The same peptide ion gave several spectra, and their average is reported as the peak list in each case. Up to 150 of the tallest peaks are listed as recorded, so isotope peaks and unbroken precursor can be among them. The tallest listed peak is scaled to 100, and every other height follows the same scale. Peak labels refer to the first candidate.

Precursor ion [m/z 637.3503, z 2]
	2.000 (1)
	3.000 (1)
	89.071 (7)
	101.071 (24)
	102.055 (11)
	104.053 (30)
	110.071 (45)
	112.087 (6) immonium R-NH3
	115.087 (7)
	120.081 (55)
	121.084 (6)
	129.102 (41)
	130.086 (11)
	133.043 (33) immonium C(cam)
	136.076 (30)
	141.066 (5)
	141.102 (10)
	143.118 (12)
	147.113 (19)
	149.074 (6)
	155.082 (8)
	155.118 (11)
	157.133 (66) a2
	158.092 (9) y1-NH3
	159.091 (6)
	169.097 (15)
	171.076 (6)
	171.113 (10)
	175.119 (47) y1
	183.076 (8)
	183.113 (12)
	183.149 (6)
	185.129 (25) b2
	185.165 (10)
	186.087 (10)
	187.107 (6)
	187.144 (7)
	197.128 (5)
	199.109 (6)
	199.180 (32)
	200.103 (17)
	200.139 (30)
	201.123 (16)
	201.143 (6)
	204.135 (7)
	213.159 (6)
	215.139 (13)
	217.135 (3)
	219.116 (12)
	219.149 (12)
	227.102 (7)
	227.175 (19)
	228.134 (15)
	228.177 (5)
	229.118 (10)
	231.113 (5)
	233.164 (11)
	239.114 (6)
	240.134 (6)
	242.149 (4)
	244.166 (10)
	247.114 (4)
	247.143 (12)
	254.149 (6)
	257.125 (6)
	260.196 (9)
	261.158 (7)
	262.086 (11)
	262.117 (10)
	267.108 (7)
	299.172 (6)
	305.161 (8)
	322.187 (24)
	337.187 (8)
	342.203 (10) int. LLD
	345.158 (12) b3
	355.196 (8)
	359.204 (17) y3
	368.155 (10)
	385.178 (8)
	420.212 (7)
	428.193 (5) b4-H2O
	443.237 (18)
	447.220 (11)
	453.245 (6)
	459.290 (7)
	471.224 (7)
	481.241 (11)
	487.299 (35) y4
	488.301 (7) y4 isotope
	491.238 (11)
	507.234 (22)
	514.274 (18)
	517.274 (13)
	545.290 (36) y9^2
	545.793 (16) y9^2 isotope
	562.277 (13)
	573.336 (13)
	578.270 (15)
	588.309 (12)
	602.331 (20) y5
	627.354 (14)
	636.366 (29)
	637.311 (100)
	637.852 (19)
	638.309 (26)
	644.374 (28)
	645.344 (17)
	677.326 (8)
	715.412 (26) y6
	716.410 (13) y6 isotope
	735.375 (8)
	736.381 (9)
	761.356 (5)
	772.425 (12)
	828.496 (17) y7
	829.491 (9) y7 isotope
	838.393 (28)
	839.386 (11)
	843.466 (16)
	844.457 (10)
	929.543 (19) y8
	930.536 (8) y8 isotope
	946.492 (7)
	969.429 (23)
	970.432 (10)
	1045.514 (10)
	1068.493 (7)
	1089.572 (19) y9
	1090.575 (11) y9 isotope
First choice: AIC[Carbamidomethyl]TLLDKPSR (99%)
Mods: carbamidomethylation on C3
Theoretical neutral mass: 1272.6860 Da
Matched intensity: 25%
Bonds covered: 8 of 10
Protein: Hypoxanthine phosphoribosyltransferase (hpt, P0A9M2)
Organism: Escherichia coli
Order taken from the database: A1-I2, P9-S10

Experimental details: The biological material was derived from Escherichia coli. Fragmentation by HCD.